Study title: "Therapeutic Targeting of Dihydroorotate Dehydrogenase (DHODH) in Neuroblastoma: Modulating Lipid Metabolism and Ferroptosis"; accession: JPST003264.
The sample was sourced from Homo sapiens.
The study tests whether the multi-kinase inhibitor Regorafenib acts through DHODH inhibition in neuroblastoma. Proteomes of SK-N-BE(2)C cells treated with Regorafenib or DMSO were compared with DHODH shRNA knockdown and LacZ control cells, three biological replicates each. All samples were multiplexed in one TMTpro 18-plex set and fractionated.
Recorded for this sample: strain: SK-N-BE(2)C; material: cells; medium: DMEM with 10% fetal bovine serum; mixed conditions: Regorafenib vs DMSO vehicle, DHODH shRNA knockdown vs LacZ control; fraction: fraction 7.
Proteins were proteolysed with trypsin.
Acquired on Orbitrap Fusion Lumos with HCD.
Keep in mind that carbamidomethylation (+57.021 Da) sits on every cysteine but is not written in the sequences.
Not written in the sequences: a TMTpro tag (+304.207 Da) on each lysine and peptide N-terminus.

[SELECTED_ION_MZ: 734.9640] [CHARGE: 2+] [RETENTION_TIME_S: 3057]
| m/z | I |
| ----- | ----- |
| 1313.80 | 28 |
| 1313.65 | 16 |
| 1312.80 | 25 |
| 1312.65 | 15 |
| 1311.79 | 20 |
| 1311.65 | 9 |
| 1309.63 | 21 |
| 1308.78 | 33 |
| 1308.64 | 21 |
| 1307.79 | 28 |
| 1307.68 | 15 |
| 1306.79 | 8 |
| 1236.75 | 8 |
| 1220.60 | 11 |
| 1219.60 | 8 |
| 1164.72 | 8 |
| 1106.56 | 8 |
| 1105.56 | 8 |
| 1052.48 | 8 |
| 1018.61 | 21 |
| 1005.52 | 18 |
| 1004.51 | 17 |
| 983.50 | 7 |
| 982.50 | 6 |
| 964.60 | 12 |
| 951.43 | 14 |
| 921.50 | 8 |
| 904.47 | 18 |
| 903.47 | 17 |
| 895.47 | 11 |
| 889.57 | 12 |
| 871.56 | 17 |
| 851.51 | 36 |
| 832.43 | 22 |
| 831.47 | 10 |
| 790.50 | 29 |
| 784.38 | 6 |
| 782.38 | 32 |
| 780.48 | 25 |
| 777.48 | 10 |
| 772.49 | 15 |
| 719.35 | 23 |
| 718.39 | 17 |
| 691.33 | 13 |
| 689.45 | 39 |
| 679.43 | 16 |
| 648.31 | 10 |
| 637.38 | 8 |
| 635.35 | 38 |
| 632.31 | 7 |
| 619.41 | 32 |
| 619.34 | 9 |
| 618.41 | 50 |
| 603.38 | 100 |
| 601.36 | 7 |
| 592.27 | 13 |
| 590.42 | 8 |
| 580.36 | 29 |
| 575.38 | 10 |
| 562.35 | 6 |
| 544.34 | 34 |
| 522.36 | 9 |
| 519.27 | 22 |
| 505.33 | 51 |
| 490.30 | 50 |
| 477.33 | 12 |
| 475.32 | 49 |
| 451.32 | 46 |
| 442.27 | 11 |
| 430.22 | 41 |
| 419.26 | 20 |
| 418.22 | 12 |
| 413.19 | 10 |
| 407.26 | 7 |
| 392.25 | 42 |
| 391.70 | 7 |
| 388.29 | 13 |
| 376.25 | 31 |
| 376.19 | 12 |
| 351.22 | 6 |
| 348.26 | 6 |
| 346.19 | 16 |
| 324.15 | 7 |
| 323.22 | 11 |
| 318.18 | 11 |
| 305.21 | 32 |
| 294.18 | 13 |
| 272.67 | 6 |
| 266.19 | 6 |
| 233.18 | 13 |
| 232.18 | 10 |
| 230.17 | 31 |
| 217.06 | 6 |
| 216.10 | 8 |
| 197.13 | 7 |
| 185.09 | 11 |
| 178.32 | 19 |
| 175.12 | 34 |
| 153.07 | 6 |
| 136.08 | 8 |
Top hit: SLIATVEK (high)
Modifications: only the fixed ones; Chemical formula: C54[13C]14H119N11[15N]4O19; Theoretical neutral mass: 1467.9158 Da; Mass error: -1.6 ppm; From protein: Cullin-4B (CUL4B, Q13620); Protein positions: 439-446; Measured neutral mass: 1467.913 Da
Ion assignments:
cleaved tag: 305.21
b1: 392.25
y1: 451.32
a2: 477.33
b2: 505.33
y2-H2O: 562.35
y2: 580.36
a3: 590.42
b3: 618.41
y3: 679.43
b4: 689.45
b5-H2O: 772.49
y4: 780.48
b5: 790.50
y5: 851.51
b6-H2O: 871.56
b6: 889.57
y6: 964.60
b7: 1018.61